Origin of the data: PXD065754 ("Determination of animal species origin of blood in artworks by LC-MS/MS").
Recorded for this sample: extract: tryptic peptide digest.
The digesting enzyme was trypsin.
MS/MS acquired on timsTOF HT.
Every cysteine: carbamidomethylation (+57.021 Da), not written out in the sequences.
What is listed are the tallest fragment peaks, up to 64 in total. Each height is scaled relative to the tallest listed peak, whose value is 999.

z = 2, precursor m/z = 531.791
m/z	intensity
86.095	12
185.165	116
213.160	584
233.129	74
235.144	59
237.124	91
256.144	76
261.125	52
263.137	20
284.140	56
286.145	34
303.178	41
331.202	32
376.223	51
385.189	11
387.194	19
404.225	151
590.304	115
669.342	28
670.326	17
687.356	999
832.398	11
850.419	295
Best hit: IVYPWTQR (0.99)
Calculated monoisotopic mass: 1061.5658 Da
Bond coverage: 5 of 7
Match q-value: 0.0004
Measured neutral mass: 1061.567 Da
Termini: one end was not made by the enzyme
Order not shown by the fragments: I1-V2, Q7-R8
Labelled peaks: immonium L/I at 86.095, a2 at 185.165, b2 at 213.160, int. YP-CO at 233.129, int. VY-CO at 235.144, int. PW-CO at 256.144, int. YP at 261.125, int. VY at 263.137, int. PW at 284.140, y2 at 303.178, b3 at 376.223, int. PWT at 385.189, y3-NH3 at 387.194, y3 at 404.225, y4 at 590.304, y5-H2O at 669.342, y5-NH3 at 670.326, y5 at 687.356, y6 at 850.419